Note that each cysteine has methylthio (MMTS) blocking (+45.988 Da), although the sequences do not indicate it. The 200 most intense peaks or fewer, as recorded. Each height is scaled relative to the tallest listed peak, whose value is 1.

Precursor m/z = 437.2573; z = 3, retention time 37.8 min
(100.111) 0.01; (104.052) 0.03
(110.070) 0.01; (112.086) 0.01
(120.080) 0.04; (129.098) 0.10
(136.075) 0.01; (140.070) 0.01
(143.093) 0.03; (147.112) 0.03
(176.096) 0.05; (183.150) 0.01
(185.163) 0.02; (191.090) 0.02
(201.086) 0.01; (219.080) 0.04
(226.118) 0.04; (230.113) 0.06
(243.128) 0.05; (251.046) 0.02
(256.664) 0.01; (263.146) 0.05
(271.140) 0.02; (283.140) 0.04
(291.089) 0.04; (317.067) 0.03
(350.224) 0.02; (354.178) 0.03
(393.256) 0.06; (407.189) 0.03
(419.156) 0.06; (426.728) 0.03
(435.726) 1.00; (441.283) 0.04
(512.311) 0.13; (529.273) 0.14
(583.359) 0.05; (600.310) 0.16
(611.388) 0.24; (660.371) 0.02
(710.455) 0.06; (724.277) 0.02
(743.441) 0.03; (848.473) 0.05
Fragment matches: 230.11 y2 +PN, 529.27 y5 +GNK, 600.31 y6 +A, 441.28 b4, 256.66 b5++ +A, 611.39 b6 +V, 710.46 b7 +V, 426.73 y9-NH3++, 271.14 int. QAA
Sequence: KIQAAVVAGNKPN 99%
PTMs: none
Explained intensity: 26%
Bond coverage: 6 of 12
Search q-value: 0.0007
Source protein: Fatty-acid and retinol-binding protein 1 (HPBE_LOCUS23575, A0A183GLK6)
Residues: 115-127
Peptide ends: one end was not made by the enzyme

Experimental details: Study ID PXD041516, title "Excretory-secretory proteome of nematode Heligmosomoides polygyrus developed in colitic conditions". The sample comes from Heligmosomoides polygyrus bakeri. The study compares the excretory-secretory proteins of Heligmosomoides polygyrus bakeri fourth-stage larvae, males and females, that developed in mice with dextran sulphate sodium-induced colitis or in untreated control mice. Larvae were collected six days after infection, cultured by sex, and their secreted proteins identified by LC-MS/MS. The sample: material: excretory-secretory products; time: L4 stage (6 days post infection). The protease here was trypsin. The instrument used was LTQ Orbitrap Elite.